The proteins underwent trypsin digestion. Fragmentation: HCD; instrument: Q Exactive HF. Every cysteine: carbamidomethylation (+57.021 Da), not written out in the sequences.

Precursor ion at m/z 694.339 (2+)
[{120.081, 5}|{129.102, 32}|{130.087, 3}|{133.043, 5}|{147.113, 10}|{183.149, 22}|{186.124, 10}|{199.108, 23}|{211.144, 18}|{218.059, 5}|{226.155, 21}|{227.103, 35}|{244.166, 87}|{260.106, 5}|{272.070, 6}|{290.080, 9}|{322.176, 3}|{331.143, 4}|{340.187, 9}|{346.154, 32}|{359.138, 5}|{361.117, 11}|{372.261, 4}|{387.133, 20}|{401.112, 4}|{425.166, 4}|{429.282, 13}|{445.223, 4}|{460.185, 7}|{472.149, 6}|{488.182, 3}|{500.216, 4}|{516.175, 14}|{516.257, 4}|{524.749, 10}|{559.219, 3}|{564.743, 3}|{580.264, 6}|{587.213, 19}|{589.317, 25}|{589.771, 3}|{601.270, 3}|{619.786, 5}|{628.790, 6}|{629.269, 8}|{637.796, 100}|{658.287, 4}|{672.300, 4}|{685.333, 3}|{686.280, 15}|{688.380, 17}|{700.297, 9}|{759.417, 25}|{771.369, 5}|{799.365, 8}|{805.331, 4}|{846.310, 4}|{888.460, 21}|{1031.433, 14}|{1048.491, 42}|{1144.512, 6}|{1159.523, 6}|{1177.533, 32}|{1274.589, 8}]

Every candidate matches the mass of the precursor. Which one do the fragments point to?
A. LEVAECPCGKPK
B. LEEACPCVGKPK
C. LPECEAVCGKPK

C
The b and y ions that match come to 9 for A, 9 for B and 19 for C.

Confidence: firm
Matched peaks: 129.10 is y1-H2O | 130.09 is y1-NH3 | 133.04 is imm. C(cam) | 147.11 is y1 | 183.15 is a2 | 186.12 is int GK | 199.11 is int PE-CO | 211.14 is b2 | 218.06 is int CG | 226.16 is y2-H2O | 227.10 is int PE | 244.17 is y2 | 260.11 is int VC | 272.07 is int EC-H2O | 290.08 is int EC | 322.18 is b3-H2O | 331.14 is int AVC | 340.19 is b3 | 346.15 is int CGK | 361.12 is int CEA | 372.26 is y3 | 387.13 is int PEC | 429.28 is y4 | 445.22 is int VCGK | 460.19 is int CEAV | 500.22 is b4 | 516.18 is int PECE | 524.75 is y9(2+) | 580.26 is y10-H2O(2+) | 587.21 is int PECEA | 589.32 is y5 | 628.79 is y11-H2O(2+) | 637.80 is y11(2+) | 672.30 is a6 | 685.33 is parent-H2O(2+) | 686.28 is int PECEAV | 688.38 is y6 | 700.30 is b6 | 759.42 is y7 | 771.37 is a7 | 799.37 is b7 | 888.46 is y8 | 1048.49 is y9 | 1144.51 is b10 | 1159.52 is y10-H2O | 1177.53 is y10 | 1274.59 is y11